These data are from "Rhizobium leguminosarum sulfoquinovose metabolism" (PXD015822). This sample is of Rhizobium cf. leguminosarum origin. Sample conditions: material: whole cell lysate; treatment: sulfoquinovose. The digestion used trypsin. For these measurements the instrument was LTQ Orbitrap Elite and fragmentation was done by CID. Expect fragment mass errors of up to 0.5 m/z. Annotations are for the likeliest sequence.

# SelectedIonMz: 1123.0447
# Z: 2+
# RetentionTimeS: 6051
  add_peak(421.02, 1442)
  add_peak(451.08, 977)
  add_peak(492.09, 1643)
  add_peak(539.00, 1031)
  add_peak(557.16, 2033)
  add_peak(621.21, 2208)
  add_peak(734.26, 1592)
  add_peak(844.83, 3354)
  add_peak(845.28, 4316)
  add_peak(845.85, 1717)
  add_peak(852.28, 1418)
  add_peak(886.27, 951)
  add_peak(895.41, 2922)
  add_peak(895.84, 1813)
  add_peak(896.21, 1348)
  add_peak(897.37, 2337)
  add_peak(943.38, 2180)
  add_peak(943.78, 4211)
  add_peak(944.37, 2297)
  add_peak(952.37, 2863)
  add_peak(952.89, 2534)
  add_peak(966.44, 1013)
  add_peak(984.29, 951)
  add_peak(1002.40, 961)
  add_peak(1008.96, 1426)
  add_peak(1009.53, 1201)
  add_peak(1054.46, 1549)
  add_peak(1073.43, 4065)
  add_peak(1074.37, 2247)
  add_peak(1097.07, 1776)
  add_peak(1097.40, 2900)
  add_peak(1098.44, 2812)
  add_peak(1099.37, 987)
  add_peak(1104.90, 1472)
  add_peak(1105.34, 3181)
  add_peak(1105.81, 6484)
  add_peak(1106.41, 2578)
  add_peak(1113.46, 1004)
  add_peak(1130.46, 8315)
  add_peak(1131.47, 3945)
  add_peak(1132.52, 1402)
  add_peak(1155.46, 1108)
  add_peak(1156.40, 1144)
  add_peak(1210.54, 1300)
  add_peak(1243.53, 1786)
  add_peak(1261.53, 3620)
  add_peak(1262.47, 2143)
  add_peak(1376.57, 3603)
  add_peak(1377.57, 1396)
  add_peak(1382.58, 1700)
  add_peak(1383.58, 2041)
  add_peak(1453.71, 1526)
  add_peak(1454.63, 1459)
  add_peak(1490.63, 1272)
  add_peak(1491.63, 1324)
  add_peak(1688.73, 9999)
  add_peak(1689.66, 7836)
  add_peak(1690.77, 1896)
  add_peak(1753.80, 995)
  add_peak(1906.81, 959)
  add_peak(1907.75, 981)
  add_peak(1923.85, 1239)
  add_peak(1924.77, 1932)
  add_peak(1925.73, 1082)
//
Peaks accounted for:
421.02: y3 +VFR
492.09: y4 +A
621.21: y5 +E
734.26: y6 +L
1073.43: y9 +PNQ
1130.46: y10 +G
1261.53: y11 +M
1376.57: y12 +D
1490.63: y13 +N
1688.73: y15 +PT
845.28: y15++
895.41: y16++ +T
952.37: y17++ +N
1008.96: y18++ +I
557.16: b5
984.29: b9
1383.58: b13
1753.80: b16 +QLE
1923.85: b18 +AV
1113.46: y10-NH3
1243.53: y11-H2O
943.38: y17-H2O++
852.28: b8-NH3
966.44: b9-H2O
1097.40: b10-H2O
1155.46: b11-NH3
1906.81: b18-NH3
1074.37: y9 isotope
1131.47: y10 isotope
1262.47: y11 isotope
1377.57: y12 isotope
1491.63: y13 isotope
1689.66: y15 isotope
1907.75: b18-NH3 isotope
Proposed sequence: DLINTPTNDMGPNQLEAVFR (prob. 0.99)
Chemical formula: C96H153N27O33S
Precursor mass error: -4.3 ppm
Backbone bonds with an ion: 15 of 19
Observed mass: 2244.075 Da
Order not shown by the fragments: D1-L2, P6-T7, P12-N13, F19-R20